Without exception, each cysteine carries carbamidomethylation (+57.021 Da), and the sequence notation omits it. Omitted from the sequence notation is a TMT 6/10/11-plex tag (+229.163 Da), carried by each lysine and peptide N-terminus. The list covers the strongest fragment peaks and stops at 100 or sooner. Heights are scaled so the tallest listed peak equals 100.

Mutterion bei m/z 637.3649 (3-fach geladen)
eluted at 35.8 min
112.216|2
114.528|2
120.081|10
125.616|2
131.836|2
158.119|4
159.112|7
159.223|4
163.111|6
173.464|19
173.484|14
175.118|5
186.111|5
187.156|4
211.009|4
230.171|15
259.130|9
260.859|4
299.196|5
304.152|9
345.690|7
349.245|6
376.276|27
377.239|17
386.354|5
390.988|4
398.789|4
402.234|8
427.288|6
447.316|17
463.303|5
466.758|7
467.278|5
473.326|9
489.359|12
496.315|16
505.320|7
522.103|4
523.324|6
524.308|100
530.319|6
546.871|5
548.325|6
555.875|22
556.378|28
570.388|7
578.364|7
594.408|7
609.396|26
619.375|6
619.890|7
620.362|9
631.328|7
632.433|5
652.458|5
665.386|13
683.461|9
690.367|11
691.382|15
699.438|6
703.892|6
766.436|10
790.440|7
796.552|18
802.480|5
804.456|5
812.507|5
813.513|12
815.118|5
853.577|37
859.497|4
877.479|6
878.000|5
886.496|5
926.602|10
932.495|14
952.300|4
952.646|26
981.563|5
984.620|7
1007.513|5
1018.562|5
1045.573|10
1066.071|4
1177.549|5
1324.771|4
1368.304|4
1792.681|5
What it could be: {"LAEM[+15.9949]IELVTSMAK": "fairly high"}
Mods: oxidation on M4; Calculated monoisotopic mass: 1909.0670 Da; Cleavages seen: 8 of 12; From protein: Calcium-transporting ATPase (CHLRE_02g145100v5, A0A2K3E3U6); Location: 528-540; Observed mass: 1909.073 Da
Annotated peaks:
* 230.17 = whole tag
* 376.28 = y1+
* 447.32 = y2+
* 578.36 = y3+
* 665.39 = y4+
* 690.37 = b4+
* 766.44 = y5+
* 932.50 = b6+
* 1045.57 = b7+

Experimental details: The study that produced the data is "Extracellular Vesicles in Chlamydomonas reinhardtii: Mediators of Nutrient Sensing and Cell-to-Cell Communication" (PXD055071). Sampled organism(s): Chlamydomonas reinhardtii. enzyme=trypsin. The instrument in this experiment was Orbitrap Fusion; ions were fragmented by HCD.